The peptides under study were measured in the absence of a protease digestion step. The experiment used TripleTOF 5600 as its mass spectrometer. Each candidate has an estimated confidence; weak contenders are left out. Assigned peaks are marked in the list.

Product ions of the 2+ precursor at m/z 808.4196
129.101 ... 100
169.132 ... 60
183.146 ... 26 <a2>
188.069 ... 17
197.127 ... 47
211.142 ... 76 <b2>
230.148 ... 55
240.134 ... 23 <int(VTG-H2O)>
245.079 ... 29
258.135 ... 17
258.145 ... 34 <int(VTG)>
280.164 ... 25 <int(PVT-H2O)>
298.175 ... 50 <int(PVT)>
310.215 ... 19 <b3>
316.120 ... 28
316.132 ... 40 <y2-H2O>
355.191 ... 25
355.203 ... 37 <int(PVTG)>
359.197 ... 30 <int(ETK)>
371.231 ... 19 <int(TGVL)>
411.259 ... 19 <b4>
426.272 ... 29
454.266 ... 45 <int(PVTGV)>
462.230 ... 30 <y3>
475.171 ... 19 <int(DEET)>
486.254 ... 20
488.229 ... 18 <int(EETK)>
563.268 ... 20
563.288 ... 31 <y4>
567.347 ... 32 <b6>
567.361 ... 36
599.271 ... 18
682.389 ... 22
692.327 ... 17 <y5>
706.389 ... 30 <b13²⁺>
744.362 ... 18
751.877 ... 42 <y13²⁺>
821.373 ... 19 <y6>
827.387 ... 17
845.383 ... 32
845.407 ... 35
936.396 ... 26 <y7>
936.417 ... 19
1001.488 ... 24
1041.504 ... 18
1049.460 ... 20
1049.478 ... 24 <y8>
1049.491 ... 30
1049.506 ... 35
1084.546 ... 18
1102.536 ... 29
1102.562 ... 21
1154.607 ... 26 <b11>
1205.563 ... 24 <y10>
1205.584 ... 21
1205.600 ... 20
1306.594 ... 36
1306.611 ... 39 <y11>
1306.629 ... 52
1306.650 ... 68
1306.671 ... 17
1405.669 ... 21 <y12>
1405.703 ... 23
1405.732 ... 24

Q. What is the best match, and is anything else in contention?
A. IPVTGVLDEETKEW
How sure: high, 99%
Competing matches: none in contention

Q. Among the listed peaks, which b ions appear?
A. b2, b3, b4, b6, b11 and b13.